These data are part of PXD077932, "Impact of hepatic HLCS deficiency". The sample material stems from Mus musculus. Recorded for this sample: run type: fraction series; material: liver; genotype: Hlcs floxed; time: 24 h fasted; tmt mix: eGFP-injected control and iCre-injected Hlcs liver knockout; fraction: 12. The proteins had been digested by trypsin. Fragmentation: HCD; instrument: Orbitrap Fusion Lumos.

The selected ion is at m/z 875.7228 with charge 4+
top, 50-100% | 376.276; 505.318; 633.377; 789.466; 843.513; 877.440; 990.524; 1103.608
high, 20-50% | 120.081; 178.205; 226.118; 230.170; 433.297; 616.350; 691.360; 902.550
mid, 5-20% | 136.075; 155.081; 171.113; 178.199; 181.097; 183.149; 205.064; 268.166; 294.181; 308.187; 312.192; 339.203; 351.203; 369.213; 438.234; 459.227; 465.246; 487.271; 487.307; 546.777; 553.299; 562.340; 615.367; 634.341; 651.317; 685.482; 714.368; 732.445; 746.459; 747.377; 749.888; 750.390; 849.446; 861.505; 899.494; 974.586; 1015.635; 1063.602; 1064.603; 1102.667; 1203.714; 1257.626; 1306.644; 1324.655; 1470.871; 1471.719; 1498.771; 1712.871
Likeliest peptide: VDPQLVDGHLSYFLGAIGM[Oxidation]PGLTSLIGVQEK[TMT6plex]
Assignment confidence: fair, 80%
Not ruled out: VDPQLVDGHLSYFLGAIGMP[Oxidation]GLTSLIGVQEK[TMT6plex] (speculative, 10%)
Measured neutral mass: 3498.862 Da
Peak annotations for the leading candidate:
789.466	y5+
633.377	y3+
376.276	y1+
505.318	y2+
230.170	cleaved tag
902.550	y6+
120.081	immonium F
616.350	y3-NH3+
226.118	int PQ
732.445	y4+
155.081	int PG
1203.714	y9+
136.075	immonium Y
268.166	int PGL
553.299	b5+
339.203	int PQL
171.113	int LG
205.064	int GM[Oxidation]
369.213	int PGLT
1324.655	b12+
1471.719	b13+
1015.635	y7+
1102.667	y8+
615.367	y3-H2O+
308.187	y3-H2O++
487.307	y2-H2O+
1712.871	b16+
1470.871	y12+
1306.644	b12-H2O+